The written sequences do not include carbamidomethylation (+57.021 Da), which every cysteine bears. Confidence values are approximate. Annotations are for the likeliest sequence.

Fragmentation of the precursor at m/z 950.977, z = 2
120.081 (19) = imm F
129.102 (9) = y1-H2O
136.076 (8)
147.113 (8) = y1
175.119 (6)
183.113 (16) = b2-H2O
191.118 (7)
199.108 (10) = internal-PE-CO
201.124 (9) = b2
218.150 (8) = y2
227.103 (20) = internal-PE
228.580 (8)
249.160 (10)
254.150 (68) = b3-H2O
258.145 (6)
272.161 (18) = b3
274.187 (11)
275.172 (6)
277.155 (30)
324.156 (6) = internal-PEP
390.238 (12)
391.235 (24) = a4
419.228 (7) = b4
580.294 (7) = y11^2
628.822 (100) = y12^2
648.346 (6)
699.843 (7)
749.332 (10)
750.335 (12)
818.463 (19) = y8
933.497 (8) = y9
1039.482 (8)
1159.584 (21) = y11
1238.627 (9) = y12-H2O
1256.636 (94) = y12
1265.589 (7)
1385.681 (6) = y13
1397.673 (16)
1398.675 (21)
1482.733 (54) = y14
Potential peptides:
#1 LSAFPEPPEDGTLLSEAK (confidence 99%)
Calculated mass: 1899.9466 Da
Explained intensity: 74%
Bonds covered: 10 of 17
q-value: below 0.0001
Measured neutral mass: 1899.939 Da
Order not shown by the fragments: L1-S2, P8-E9, G11-E16

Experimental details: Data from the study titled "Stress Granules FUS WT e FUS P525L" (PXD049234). Sample species: Homo sapiens. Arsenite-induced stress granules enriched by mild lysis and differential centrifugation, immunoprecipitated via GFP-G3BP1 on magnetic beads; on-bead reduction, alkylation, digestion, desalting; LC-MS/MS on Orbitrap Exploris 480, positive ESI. Conditions of this sample: material: stress granule immunoprecipitate; genotype: FUS wild type; treatment: anti-GFP pull-down (GFP-G3BP1); stress: sodium arsenite 0.5 mM. The digestion used trypsin. The instrument in this experiment was Orbitrap Exploris 480; ions were fragmented by HCD.